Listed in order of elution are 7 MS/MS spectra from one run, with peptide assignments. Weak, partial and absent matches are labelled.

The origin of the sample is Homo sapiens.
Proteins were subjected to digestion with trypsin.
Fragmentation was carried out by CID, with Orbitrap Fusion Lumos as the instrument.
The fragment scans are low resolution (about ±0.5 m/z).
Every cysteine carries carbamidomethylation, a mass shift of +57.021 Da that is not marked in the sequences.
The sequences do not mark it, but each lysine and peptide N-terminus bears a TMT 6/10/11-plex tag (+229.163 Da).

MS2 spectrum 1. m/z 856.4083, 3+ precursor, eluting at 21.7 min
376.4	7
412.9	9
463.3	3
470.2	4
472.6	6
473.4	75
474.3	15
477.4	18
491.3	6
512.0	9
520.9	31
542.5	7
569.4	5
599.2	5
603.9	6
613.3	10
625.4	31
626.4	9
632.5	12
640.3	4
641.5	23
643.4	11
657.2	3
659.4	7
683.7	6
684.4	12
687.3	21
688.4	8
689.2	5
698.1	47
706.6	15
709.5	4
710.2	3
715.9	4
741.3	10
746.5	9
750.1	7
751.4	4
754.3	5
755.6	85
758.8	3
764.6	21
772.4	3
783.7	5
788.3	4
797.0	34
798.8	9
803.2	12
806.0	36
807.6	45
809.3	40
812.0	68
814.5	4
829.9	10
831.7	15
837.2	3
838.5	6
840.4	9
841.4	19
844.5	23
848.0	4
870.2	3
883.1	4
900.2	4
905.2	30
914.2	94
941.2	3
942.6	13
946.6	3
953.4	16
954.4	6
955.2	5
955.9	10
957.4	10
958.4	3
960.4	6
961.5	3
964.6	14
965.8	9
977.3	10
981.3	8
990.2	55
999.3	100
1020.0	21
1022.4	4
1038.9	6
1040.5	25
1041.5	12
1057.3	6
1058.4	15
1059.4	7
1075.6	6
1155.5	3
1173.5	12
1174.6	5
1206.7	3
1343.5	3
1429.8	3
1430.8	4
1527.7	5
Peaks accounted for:
m/z 999.3: b17-H3PO4++
m/z 914.2: b15++
m/z 755.6: b12++
m/z 473.4: y2
m/z 990.2: y16++ or y17-H3PO4++
m/z 698.1: b11++
m/z 807.6: y13++
m/z 806.0: b13++
m/z 797.0: b13-H2O++
m/z 520.9: b7++
m/z 905.2: b15-H2O++
m/z 1040.5: b7
m/z 641.5: b10++
m/z 764.6: y12++
m/z 687.3: b4
m/z 477.4: b6++
m/z 953.4: b6
m/z 1058.4: y7
m/z 474.3: y2 isotope
m/z 964.6: b16++
m/z 1173.5: y8
m/z 632.5: b10-H2O++
m/z 643.4: y4-H3PO4
m/z 957.4: y6
m/z 955.9: b16-H2O++ or b16-NH3++
m/z 741.3: y4
m/z 840.4: b14-H2O++
m/z 746.5: b12-H2O++ or y18+++
m/z 412.9: b5++
m/z 798.8: y13-H2O++
m/z 688.4: b4 isotope
m/z 659.4: a4
m/z 1059.4: y7 isotope
m/z 376.4: y1
m/z 1075.6: y8-H3PO4
m/z 954.4: b6 isotope
m/z 960.4: y7-H3PO4
m/z 491.3: b2
m/z 1527.7: y12
m/z 1174.6: y8 isotope
m/z 569.4: b8++
m/z 1022.4: b7-H2O
m/z 640.3: y3
m/z 772.4: y5-H3PO4
m/z 758.8: y13-H3PO4++
m/z 961.5: y7-H3PO4 isotope
m/z 958.4: y6 isotope
m/z 1155.5: y8-H2O
m/z 1343.5: y10
Possible sequences: {"TCPVHESPSGIDTSETS(+79.97)PK": "99%"}

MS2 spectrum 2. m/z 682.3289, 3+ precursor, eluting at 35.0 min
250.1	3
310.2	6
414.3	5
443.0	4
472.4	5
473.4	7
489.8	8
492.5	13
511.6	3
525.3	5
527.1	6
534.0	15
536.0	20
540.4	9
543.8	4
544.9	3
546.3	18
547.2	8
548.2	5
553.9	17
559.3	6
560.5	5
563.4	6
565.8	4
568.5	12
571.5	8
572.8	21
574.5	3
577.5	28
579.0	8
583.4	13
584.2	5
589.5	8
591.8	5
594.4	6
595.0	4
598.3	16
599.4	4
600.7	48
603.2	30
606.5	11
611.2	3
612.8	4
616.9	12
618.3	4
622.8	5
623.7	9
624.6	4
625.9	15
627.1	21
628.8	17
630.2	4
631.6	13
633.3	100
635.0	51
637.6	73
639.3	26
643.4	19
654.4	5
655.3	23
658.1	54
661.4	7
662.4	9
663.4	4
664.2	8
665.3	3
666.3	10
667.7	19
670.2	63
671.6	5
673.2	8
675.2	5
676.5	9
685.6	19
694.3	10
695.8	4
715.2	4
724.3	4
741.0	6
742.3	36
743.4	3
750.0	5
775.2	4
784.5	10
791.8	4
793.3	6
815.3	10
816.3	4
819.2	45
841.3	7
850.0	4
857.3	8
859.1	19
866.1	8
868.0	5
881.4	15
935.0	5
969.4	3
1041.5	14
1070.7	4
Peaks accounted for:
m/z 658.1: b4
m/z 742.3: y8
m/z 603.2: b10-H3PO4++ or b9++
m/z 655.3: y7
m/z 643.4: b10-H2O++
m/z 553.9: b9-H3PO4++
m/z 598.3: y6
m/z 534.0: y11++
m/z 881.4: b7-H3PO4
m/z 568.5: y12-H3PO4++
m/z 694.3: y14++
m/z 676.5: precursor-H2O+++
m/z 841.3: y9
m/z 414.3: y4
m/z 599.4: y6 isotope
m/z 969.4: y10
m/z 743.4: y8 isotope
Possible sequences: {"AGNWPGS(+79.97)PQVSGPSPAAR": "99%"}

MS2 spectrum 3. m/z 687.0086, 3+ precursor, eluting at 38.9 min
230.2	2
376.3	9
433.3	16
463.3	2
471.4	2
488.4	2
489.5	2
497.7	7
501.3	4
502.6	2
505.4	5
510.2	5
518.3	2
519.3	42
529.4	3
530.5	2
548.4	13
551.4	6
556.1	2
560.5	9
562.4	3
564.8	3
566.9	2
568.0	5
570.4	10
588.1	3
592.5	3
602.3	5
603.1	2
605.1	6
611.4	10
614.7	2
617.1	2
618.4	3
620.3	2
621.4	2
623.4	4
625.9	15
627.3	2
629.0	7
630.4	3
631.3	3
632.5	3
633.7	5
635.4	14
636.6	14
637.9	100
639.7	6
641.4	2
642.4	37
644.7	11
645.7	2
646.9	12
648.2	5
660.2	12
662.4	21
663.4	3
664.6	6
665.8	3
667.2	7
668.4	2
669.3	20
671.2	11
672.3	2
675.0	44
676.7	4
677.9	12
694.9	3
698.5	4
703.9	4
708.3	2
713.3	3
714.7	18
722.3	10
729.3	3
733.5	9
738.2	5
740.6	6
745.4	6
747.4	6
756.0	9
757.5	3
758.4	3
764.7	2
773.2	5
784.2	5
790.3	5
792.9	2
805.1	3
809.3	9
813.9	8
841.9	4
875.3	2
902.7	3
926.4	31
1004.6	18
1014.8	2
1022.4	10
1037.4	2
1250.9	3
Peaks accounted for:
m/z 519.3: y8++
m/z 669.3: b10++
m/z 1004.6: b7-H2O
m/z 433.3: y2
m/z 625.9: b9++
m/z 635.4: y4
m/z 548.4: y3
m/z 570.4: b3
m/z 1022.4: b7
m/z 722.3: y5
m/z 611.4: y10++
m/z 376.3: y1
m/z 809.3: y6
m/z 560.5: b8++
m/z 813.9: b13++
m/z 745.4: y12++
m/z 618.4: y4-NH3
m/z 694.9: y11++
m/z 620.3: b10-H3PO4++
m/z 1037.4: y8
Possible sequences: {"QLVTS(+79.97)PSPMSSSDGK": "70%", "QLVTSPS(+79.97)PMSSSDGK": "25%"}
Too few site-determining ions to place the modification firmly.

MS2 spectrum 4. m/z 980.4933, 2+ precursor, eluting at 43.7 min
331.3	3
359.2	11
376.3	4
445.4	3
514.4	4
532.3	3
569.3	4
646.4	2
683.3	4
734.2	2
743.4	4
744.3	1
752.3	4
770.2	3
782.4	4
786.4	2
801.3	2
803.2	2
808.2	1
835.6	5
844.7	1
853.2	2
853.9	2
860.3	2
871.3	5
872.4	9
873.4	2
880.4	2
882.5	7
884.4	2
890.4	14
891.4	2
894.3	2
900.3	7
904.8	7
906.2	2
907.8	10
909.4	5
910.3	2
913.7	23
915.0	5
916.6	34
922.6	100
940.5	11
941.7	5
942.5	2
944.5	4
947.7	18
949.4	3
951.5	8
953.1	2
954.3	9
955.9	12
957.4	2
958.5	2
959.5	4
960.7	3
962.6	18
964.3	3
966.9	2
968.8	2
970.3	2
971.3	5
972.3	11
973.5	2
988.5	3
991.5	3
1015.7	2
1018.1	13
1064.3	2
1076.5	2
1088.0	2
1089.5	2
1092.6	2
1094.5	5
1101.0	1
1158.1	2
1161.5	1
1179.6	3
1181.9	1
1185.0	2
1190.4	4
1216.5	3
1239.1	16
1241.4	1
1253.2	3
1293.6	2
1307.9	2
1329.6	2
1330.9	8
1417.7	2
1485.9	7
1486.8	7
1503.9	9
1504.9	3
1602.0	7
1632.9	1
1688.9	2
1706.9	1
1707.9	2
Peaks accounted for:
m/z 890.4: y6-H3PO4
m/z 359.2: b1
m/z 1503.9: y12-H3PO4
m/z 1330.9: b10
m/z 1602.0: y12
m/z 376.3: y1
m/z 944.5: a7
m/z 683.3: b4
m/z 569.3: b3
m/z 1179.6: y9-H3PO4
m/z 991.5: y7-H3PO4
m/z 331.3: a1
m/z 445.4: y2-H3PO4
m/z 532.3: y3-H3PO4
m/z 988.5: y6
m/z 1216.5: b9
m/z 1417.7: b11
m/z 1092.6: y8-H3PO4
m/z 646.4: y4-H3PO4
m/z 1293.6: y10-H3PO4
Possible sequences: {"EPINSTTPFNSS(+79.97)K": "98%"}

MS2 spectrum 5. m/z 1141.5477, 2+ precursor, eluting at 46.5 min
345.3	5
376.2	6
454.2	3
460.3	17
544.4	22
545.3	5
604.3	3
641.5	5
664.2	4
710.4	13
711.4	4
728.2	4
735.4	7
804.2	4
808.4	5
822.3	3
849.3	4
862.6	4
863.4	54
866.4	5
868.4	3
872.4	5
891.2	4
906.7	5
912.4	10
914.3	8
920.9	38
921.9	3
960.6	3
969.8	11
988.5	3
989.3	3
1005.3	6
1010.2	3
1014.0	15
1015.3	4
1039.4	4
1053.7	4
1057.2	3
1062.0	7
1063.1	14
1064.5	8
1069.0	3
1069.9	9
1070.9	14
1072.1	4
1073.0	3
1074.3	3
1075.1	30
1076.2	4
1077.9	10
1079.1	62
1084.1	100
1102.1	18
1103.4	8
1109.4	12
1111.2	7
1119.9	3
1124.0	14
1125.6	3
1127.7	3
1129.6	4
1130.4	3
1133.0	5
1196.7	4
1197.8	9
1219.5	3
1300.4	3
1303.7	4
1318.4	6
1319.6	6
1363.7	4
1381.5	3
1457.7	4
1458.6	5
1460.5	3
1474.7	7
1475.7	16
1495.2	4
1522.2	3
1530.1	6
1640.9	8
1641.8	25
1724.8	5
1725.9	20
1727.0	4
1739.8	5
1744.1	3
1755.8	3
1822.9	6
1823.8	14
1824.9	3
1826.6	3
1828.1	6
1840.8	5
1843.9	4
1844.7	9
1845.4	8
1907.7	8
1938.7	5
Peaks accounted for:
m/z 863.4: y14-H3PO4++
m/z 920.9: y15-H3PO4++
m/z 544.4: y3
m/z 460.3: b2
m/z 710.4: y5-H3PO4
m/z 969.8: y15++
m/z 912.4: y14++
m/z 1640.9: b13-H3PO4
m/z 1474.7: b11
m/z 376.2: y1
m/z 1822.9: y14
m/z 345.3: b1
m/z 545.3: y3 isotope
m/z 808.4: y5
m/z 1724.8: y14-H3PO4
m/z 866.4: y6-H3PO4
m/z 1457.7: b11-NH3
m/z 1219.5: b9
m/z 822.3: b6
m/z 1300.4: b10-H2O
m/z 604.3: b4
Possible sequences: {"DDGSSMSFYVRPS(+79.97)PAK": "99%"}

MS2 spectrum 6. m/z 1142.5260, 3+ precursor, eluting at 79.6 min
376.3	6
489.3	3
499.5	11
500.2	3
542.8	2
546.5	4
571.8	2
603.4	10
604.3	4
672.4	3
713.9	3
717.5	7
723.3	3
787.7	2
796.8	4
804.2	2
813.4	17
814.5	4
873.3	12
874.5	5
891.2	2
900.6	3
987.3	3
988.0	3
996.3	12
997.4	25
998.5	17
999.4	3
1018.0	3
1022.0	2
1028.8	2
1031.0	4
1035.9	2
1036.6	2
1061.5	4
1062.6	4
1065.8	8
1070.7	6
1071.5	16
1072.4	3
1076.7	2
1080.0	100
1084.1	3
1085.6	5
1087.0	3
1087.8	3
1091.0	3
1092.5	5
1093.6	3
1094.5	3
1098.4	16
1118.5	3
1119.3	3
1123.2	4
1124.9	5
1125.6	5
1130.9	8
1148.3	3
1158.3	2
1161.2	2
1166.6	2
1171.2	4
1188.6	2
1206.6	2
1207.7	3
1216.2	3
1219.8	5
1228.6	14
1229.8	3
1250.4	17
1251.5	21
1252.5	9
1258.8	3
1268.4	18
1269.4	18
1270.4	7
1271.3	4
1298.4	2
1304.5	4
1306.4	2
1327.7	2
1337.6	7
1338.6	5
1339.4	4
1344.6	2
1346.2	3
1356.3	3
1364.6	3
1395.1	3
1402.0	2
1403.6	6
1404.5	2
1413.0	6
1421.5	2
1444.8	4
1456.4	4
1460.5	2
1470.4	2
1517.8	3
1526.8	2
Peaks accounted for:
m/z 997.4: y8
m/z 1251.5: b9-NH3
m/z 1268.4: b9
m/z 1269.4: b9 isotope
m/z 1250.4: b9-H2O
m/z 998.5: y8 isotope
m/z 813.4: y6
m/z 873.3: b6-H3PO4
m/z 996.3: y18++
m/z 499.5: y8++
m/z 603.4: y4 or b3
m/z 1252.5: b9-NH3 isotope
m/z 1337.6: b10-H3PO4
m/z 376.3: y1
m/z 874.5: b6-H3PO4 isotope
m/z 1338.6: b10-H3PO4 isotope
m/z 1444.8: y13
m/z 546.5: y3
m/z 814.5: y6 isotope
m/z 900.6: y7
Possible sequences: {"MQNNSS(+79.97)PSIS(+79.97)PNTSFTSDGSPSPLGGIK": "25%", "MQNNSSPS(+79.97)IS(+79.97)PNTSFTSDGSPSPLGGIK": "10%", "MQNNSSPSIS(+79.97)PNTS(+79.97)FTSDGSPSPLGGIK": "10%", "MQNNSSPSIS(+79.97)PNT(+79.97)SFTSDGSPSPLGGIK": "5%"}
Too few site-determining ions to place the modification firmly.

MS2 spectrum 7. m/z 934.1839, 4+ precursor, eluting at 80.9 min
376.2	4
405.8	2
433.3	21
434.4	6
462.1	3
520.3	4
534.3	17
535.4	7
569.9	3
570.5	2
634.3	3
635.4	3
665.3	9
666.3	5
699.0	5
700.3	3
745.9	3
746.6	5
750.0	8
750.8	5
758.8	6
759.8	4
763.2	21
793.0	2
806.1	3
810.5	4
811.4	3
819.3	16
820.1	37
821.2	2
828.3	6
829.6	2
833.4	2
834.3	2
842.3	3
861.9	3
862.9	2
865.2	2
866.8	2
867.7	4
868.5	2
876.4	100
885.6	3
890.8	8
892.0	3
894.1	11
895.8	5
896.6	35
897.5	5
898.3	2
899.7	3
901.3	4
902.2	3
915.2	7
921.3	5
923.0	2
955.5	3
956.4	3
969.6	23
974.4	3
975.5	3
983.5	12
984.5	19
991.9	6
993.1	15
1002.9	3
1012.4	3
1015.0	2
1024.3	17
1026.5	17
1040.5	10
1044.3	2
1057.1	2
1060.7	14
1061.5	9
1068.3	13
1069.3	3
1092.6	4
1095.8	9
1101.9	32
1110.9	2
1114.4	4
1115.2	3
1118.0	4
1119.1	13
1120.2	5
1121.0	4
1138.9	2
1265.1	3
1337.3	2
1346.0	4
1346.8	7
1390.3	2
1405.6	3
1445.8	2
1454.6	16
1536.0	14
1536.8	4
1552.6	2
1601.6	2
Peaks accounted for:
m/z 876.4: b13++
m/z 433.3: y2
m/z 763.2: b11++
m/z 534.3: y3
m/z 819.3: b12++
m/z 1060.7: b17-H3PO4++
m/z 983.5: y15-H2O++
m/z 665.3: y4
m/z 535.4: y3 isotope
m/z 434.4: y2 isotope
m/z 828.3: y5
m/z 666.3: y4 isotope
m/z 376.2: y1
Possible sequences: {"DIDHETVVEEQIIGENS(+79.97)PPDYSEYMTGK": "85%", "DIDHETVVEEQIIGENSPPDY(+79.97)SEYMTGK": "10%", "DIDHETVVEEQIIGENSPPDYS(+79.97)EYMTGK": "5%"}
Too few site-determining ions to place the modification firmly.